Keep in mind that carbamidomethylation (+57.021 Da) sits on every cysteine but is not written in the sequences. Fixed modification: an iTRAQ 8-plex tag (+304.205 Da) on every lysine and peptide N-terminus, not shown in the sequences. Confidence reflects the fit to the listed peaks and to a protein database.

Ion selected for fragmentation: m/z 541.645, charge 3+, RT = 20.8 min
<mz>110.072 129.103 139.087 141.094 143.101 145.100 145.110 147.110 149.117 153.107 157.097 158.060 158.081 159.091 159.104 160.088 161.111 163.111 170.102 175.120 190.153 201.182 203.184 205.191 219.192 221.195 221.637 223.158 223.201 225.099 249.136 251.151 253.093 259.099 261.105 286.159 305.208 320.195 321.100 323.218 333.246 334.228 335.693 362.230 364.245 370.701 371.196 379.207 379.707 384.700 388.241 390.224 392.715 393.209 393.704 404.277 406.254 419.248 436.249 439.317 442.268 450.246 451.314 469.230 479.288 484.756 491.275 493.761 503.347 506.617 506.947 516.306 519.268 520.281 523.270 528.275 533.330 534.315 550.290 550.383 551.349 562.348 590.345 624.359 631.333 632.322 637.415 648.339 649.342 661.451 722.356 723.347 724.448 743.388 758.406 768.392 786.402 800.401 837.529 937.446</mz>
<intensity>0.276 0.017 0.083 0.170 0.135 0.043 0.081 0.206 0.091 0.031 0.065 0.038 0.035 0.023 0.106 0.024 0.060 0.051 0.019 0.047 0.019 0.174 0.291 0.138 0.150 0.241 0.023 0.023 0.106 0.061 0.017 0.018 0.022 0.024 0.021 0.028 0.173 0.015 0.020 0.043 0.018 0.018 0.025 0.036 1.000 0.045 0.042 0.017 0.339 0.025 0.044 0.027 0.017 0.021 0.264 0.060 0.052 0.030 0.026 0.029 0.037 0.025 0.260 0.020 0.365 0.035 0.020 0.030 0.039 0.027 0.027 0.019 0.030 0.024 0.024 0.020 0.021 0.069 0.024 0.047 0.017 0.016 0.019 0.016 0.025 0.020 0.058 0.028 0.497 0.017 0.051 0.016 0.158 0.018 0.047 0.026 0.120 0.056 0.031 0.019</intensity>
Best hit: TQDHISSVK
Assignment confidence: firm
Modified residues: only the fixed ones; Molecular formula: C56[13C]14H119N19[15N]2O22; Precursor neutral mass: 1621.913 Da; Stretches of unproven order: none
Labelled peaks: b3+ (649.342), y6-NH3++ (479.288), Imm-H (110.072), b4++ (393.704), y1+ (451.314), y4+ (724.448), b4+ (786.402), b2+ (534.315), y3+ (637.415), b1+ (406.254), y2+ (550.383), a4+ (758.406), b6-H2O++ (484.756), y5+ (837.529), b6++ (493.761), b4-H2O+ (768.392), b4-H2O++ (384.700), b3-H2O+ (631.333), b5++ (450.246), b7-H2O++ (528.275), b2-H2O+ (516.306)

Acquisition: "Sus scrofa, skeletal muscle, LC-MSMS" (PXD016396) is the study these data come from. Sample origin: Sus scrofa domesticus. enzyme=trypsin. Instrument and fragmentation method: Orbitrap Fusion, HCD.